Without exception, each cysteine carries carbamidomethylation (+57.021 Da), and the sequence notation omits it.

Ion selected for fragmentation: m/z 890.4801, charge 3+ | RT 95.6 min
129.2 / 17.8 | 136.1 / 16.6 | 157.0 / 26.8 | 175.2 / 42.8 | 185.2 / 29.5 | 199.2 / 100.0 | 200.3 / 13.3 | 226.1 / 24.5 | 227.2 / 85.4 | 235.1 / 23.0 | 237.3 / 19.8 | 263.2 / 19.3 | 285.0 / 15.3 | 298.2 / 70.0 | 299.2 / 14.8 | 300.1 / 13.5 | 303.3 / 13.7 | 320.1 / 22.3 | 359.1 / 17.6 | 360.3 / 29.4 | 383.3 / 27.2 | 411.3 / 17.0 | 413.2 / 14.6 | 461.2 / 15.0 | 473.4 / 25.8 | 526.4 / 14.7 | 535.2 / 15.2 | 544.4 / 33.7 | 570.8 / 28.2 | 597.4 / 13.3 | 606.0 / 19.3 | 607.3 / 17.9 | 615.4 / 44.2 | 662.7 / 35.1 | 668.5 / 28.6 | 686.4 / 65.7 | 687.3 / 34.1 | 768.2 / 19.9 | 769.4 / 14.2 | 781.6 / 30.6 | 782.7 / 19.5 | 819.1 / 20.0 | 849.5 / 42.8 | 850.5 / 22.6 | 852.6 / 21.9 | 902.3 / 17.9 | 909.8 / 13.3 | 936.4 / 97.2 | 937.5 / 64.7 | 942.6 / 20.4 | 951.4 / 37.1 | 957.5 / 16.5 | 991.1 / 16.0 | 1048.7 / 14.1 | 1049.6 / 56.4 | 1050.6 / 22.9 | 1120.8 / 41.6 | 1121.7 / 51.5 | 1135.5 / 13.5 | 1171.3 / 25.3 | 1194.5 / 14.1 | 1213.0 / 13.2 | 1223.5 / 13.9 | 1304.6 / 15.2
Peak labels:
175.2	y1+
303.3	y3+
360.3	y4+
473.4	y5+
237.3	y5++
544.4	y6+
615.4	y7+
686.4	y8+
849.5	y9+
936.4	y10+
1049.6	y11+
1120.8	y12+
951.4	y20++
227.2	b2+
298.2	b3+
411.3	b4+
1213.0	b25++
597.4	y7-H2O+
668.5	y8-H2O+
199.2	a2+
383.3	a4+
526.4	b5+ or b10++
136.1	immonium Y
687.3	y8+ isotope
850.5	y9+ isotope
937.5	y10+ isotope
1050.6	y11+ isotope
Likeliest peptide: LIAIDQDPKGEGQALALSYAAAIGGAR (99%)
Mass error: +0.0 ppm
Intensity explained: 59%
Source protein: Ketol-acid reductoisomerase (NADP(+)) (ilvC, A0QUX8)
Protein positions: 151-177
Organism: Mycolicibacterium smegmatis
Observed mass: 2668.418 Da
Order taken from the database: D5-D7, P8-L15

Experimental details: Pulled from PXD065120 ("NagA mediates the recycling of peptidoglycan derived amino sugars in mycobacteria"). In terms of species, the sample is from Mycolicibacterium smegmatis. Sample conditions: material: whole cells; medium: Middlebrook 7H9; time: mid-exponential phase (OD600 0.8); genotype: wild type. Proteins were cut into peptides with trypsin. Instrument for these spectra: Orbitrap Fusion. Expect fragment mass errors of up to 0.5 m/z.